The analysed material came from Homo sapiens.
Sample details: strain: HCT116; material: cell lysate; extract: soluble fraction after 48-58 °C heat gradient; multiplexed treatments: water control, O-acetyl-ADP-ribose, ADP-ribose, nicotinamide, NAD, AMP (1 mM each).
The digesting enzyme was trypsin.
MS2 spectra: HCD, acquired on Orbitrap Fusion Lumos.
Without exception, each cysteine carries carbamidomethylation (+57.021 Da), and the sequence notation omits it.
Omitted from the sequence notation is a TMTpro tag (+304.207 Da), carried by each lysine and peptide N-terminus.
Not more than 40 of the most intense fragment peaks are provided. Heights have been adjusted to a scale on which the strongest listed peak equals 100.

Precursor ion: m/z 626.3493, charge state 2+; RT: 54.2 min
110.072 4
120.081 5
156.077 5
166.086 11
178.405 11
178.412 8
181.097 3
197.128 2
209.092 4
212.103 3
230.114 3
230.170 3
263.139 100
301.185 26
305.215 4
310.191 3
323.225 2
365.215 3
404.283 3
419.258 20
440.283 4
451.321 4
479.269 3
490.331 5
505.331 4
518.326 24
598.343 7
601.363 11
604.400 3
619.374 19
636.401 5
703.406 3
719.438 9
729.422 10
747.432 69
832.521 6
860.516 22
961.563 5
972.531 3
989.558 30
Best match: NVTQIEPF
Conf.: 0.99
PTMs: only the fixed ones | Chemical formula: C51[13C]7H91N11[15N]2O17 | Theoretical neutral mass: 1250.6831 Da | Error: +0.7 ppm | Intensity explained: 77% | Bonds covered: 7 of 7 | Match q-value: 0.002 | From protein: Targeting protein for Xklp2 (TPX2, Q9ULW0) | Position in protein: 586-593 | Neutral mass: 1250.684 Da
Assignments:
* 263.139 = y2
* 747.432 = b4
* 989.558 = b6
* 518.326 = b2
* 860.516 = b5
* 419.258 = b1
* 619.374 = b3
* 166.086 = y1
* 601.363 = b3-H2O
* 729.422 = b4-H2O
* 719.438 = a4
* 832.521 = a5
* 490.331 = a2
* 120.081 = Imm-F
* 961.563 = a6
* 305.215 = intact tag
* 212.103 = int(TQ-H2O)
* 230.114 = int(TQ)
* 972.531 = b6-NH3